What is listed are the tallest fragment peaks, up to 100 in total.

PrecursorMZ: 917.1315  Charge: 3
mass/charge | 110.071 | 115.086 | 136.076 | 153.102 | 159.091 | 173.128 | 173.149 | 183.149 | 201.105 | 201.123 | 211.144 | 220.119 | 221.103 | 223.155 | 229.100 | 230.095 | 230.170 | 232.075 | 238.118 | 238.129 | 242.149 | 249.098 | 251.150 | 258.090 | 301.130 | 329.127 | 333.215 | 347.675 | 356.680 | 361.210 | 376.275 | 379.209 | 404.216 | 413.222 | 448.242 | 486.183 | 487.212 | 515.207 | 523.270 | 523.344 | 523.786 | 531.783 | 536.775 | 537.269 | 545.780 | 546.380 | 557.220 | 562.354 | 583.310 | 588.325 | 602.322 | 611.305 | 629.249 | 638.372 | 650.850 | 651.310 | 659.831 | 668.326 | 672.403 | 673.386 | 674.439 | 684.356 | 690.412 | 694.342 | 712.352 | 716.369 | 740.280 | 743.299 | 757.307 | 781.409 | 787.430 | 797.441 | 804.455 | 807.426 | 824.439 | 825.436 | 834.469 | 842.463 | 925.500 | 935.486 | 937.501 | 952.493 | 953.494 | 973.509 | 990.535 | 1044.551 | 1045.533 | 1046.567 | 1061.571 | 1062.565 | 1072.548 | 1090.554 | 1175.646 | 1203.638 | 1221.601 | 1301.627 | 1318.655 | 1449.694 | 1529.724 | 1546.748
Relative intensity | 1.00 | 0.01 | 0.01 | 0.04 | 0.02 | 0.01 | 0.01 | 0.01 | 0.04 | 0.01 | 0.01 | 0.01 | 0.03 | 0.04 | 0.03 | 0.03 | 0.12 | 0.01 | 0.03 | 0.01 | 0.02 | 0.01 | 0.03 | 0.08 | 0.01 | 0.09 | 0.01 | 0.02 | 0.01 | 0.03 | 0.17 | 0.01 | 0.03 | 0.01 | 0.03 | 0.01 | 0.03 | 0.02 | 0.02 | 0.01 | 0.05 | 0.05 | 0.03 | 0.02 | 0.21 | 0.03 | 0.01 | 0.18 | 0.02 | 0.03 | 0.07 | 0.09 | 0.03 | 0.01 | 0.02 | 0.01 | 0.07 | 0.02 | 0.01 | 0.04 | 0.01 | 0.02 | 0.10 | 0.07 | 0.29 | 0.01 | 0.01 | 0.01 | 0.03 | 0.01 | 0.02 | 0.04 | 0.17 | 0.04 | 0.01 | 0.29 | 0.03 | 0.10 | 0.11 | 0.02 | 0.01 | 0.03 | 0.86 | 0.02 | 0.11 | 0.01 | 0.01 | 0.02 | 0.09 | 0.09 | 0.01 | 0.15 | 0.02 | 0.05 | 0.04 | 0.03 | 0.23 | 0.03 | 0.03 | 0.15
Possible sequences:
#1 [TMT6plex]-MSYTLQHLPMPC[Carbamidomethyl]AWNQWK[TMT6plex] (firm)
Chemical formula: C120[13C]8H191N29[15N]2O30S3
Calculated mass: 2748.3744 Da
Intensity explained: 88%
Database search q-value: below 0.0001
Organism: Mus musculus
Precursor neutral mass: 2748.373 Da
Peak identities: 110.071 -> Imm-H, 953.494 -> b6+, 825.436 -> b5+, 712.352 -> b4+, 1318.655 -> y8+, 545.780 -> b7++, 562.354 -> y2+, 376.275 -> y1+, 804.455 -> y4+, 1090.554 -> b7+, 1546.748 -> y10+, 230.170 -> tag ion, 990.535 -> y5+, 925.500 -> a6+, 690.412 -> y3+, 1062.565 -> a7+, 329.127 -> int. PC[Carbamidomethyl]A, 1061.571 -> y6+, 611.305 -> b3+, 258.090 -> int. PC[Carbamidomethyl], 659.831 -> y8++, 602.322 -> b8++, 694.342 -> b4-H2O+, 1203.638 -> b8+, 201.105 -> int. PM-CO, 807.426 -> b5-H2O+, 797.441 -> a5+, 1221.601 -> y7+, 223.155 -> int. HL-CO, 673.386 -> y3-NH3+, 230.095 -> int. PC[Carbamidomethyl]-CO, 251.150 -> int. HL, 1301.627 -> y8-NH3+, 1449.694 -> y9+, 448.242 -> b2+, 229.100 -> int. PM, 361.210 -> b1+, 536.775 -> b7-H2O++, 629.249 -> int. PC[Carbamidomethyl]AWN, 1529.724 -> y10-NH3+, 757.307 -> int. PC[Carbamidomethyl]AWNQ, 787.430 -> y4-NH3+, 515.207 -> int. PC[Carbamidomethyl]AW, 537.269 -> b7-NH3++, 935.486 -> b6-H2O+, 159.091 -> Imm-W, 583.310 -> a3+, 242.149 -> int. LQ, 1175.646 -> a8+, 684.356 -> a4+, 650.850 -> b9++, 973.509 -> y5-NH3+, 716.369 -> b10++, 557.220 -> int. PMPC[Carbamidomethyl]A, 379.209 -> int. LQH, 136.076 -> Imm-Y, 211.144 -> int. LP, 672.403 -> y3-H2O+, 743.299 -> int. PMPC[Carbamidomethyl]AW, 486.183 -> int. PMPC[Carbamidomethyl], 183.149 -> int. LP-CO, 1044.551 -> y6-NH3+, 301.130 -> int. WN, 232.075 -> int. C[Carbamidomethyl]A, 333.215 -> a1+, 1072.548 -> b7-H2O+

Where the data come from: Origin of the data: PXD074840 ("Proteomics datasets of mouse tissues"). Derived from Mus musculus. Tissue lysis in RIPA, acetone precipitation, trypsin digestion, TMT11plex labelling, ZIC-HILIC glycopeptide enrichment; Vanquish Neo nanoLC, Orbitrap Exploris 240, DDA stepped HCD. Experimental condition: strain: C57BL/6N; sex: male and female mixed in TMT set. Digestion was done with trypsin. Instrument = Orbitrap Exploris 240; fragmentation = HCD.